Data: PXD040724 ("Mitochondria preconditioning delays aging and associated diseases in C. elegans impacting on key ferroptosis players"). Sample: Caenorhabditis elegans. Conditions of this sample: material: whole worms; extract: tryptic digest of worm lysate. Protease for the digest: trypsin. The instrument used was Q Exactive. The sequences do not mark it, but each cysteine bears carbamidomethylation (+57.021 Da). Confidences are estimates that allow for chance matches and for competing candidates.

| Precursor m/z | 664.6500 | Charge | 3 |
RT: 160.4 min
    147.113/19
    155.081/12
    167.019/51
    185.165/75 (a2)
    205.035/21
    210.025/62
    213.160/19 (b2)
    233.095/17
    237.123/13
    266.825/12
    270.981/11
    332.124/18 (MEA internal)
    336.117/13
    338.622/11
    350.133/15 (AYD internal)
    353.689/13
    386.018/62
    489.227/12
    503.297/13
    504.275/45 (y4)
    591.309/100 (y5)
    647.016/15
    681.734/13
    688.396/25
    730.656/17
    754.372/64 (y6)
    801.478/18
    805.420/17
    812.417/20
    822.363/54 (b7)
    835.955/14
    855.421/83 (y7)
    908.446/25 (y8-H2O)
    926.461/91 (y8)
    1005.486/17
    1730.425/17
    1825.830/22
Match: LVMEAYDMIATYSSLER (very likely, 90%)
Modified residues: none
Elemental formula: C87H138N20O29S2
Theoretical neutral mass: 1990.9380 Da
Intensity explained: 52%
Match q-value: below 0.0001
Protein match: Amiloride-sensitive sodium channel (del-6, Q8MPW0)
Protein positions: 139-155
Protein's organism: Caenorhabditis elegans
Order not shown by the fragments: L1-V2, M3-D7, M8-I9, S14-R17